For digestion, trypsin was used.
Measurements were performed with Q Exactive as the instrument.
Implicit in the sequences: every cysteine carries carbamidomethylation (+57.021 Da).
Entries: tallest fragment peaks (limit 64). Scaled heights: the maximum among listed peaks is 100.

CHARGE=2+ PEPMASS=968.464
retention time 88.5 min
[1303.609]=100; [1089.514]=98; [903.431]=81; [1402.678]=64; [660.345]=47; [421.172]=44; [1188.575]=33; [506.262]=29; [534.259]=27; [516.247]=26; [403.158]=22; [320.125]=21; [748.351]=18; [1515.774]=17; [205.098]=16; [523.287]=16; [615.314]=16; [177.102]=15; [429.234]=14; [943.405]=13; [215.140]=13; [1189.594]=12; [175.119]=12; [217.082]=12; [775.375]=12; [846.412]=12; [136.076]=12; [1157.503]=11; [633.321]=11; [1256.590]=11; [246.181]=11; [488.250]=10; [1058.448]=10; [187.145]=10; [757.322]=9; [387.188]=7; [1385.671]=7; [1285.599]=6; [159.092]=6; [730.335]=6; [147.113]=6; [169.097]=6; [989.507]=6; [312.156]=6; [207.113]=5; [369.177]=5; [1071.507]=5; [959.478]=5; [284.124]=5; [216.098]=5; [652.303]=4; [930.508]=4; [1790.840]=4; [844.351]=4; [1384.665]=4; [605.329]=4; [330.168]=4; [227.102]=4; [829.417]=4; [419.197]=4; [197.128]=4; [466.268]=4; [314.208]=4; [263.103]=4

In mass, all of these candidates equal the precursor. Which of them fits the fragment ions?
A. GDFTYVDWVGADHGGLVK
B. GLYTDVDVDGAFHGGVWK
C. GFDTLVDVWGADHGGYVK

Chosen: C (GFDTLVDVWGADHGGYVK). In terms of matched b and y ions, the counts are 5 for A, 1 for B and 20 for C.

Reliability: confident, 99%
Peak identities:
* 136.076 = Imm-Y
* 147.113 = y1
* 159.092 = Imm-W
* 177.102 = a2
* 187.145 = int. TL-CO
* 197.128 = int. TL-H2O
* 205.098 = b2
* 215.140 = int. TL
* 217.082 = int. DT
* 246.181 = y2
* 263.103 = int. FD
* 312.156 = int. DTL-H2O
* 314.208 = int. TLV
* 320.125 = b3
* 330.168 = int. DTL
* 403.158 = b4-H2O
* 421.172 = b4
* 429.234 = int. DTLV
* 466.268 = y4
* 506.262 = y5-NH3
* 516.247 = b5-H2O
* 523.287 = y5
* 534.259 = b5
* 605.329 = a6
* 615.314 = b6-H2O
* 633.321 = b6
* 652.303 = y12++
* 660.345 = y6
* 730.335 = b7-H2O
* 748.351 = b7
* 775.375 = y7
* 829.417 = b8-H2O
* 846.412 = y8
* 903.431 = y9
* 1071.507 = y10-H2O
* 1089.514 = y10
* 1188.575 = y11
* 1285.599 = y12-H2O
* 1303.609 = y12
* 1384.665 = y13-H2O
* 1385.671 = y13-H2O isotope
* 1402.678 = y13
* 1515.774 = y14